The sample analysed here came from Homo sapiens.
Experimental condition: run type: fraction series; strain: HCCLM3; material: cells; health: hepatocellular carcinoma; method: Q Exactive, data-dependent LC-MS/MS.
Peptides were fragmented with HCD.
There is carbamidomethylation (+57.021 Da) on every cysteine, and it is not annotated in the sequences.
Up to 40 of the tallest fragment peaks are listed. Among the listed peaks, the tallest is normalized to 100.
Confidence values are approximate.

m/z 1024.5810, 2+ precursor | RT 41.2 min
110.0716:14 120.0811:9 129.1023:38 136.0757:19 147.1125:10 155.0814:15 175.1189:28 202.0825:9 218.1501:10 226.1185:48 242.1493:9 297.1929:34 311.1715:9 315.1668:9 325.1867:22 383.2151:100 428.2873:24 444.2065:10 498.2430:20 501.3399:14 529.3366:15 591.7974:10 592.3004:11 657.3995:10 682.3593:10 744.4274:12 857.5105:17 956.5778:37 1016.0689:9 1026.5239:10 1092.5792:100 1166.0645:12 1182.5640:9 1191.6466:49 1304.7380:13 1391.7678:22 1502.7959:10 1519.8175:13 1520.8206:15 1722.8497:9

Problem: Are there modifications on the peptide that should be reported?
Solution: Affirmative: deamidation on N16.

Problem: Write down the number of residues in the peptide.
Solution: Number of residues: 19.

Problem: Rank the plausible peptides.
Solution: KISSIQSIVPALEIAN(+0.98)AHR (prob. 99%)

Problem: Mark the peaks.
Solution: y1 = 175.1189; y3 = 383.2151; y4 = 498.2430; y6 = 682.3593; y10 = 1092.5792; y11 = 1191.6466; y12 = 1304.7380; y13 = 1391.7678; y14 = 1519.8175; b5 = 529.3366; b6 = 657.3995; b7 = 744.4274; b8 = 857.5105; b9 = 956.5778; y14-NH3 = 1502.7959; a5 = 501.3399; prec-NH3²⁺ = 1016.0689; int(IQ) = 242.1493; Imm-H = 110.0716; y14 M+1 = 1520.8206

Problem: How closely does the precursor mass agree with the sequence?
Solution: Against the calculated m/z of 1024.5786, the error is +2.4 ppm.

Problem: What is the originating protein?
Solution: 60 kDa heat shock protein, mitochondrial (HSPD1, P10809), residues 250 to 268.

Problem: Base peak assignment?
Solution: That's y10 at m/z 1092.5792, in other words the last 10 residues (PALEIANAHR), charge 1+.

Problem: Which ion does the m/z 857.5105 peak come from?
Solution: The ion observed at m/z 857.5105 is b8. It represents the first 8 residues (KISSIQSI), charge 1+.